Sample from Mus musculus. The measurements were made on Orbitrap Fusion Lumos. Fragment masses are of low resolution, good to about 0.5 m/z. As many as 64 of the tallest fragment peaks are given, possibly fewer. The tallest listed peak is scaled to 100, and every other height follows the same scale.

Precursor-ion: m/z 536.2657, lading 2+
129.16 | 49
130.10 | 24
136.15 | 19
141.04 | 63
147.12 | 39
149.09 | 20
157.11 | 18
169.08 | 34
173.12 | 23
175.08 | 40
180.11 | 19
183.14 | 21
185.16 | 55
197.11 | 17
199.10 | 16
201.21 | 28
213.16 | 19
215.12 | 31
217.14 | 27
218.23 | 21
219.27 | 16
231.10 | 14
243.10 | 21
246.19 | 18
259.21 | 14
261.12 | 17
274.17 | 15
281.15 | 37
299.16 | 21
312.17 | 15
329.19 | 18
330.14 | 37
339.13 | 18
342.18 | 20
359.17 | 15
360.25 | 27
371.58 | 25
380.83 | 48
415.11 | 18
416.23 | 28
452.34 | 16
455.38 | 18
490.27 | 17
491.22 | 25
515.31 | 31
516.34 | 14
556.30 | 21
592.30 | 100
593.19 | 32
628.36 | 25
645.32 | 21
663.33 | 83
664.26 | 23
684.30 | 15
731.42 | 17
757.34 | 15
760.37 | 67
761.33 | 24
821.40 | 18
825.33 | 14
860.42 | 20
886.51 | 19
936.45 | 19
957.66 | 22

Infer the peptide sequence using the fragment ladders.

The precursor, m/z 536.2657 with charge state 2+, has neutral mass 1070.517 Da.

y series, C-terminal residue first, counted from water plus a proton (19.018):
y1 175.08: +156.06 = R
y2 246.19: +71.11 = A
y3 360.25: +114.06 = N
y4 491.22: +130.97 = M
y5 592.30: +101.08 = T
y6 663.33: +71.03 = A
y7 760.37: +97.04 = P
Going from the last y ion to the whole peptide (MH+): 311.15 = an unread stretch

b ions read from the N-terminal end; the starting point is a proton (1.007):
b2 199.10: +198.09 = tentatively P + T, or V + V, order unknown
b3 312.17: +113.07 = L/I

That gives [198.09]LPATMNAR; these steps do not settle the rest. L = Leu or Ile.

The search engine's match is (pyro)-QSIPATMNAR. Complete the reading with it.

(pyro)-QS weighs 198.064, for the gap of 198.09.
The whole peptide comes to 1070.518 Da, against 1070.517 measured.

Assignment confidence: 99%
Assignments: y1-H2O+ (157.11), y1+ (175.08), b2+ (199.10), y2+ (246.19), b3+ (312.17), y3-H2O+ (342.18), y3+ (360.25), y7++ (380.83), y4+ (491.22), y5+ (592.30), y5+ 13C (593.19), y6-H2O+ (645.32), y6+ (663.33), y6+ 13C (664.26), a7+ (684.30), y7+ (760.37), y7+ 13C (761.33)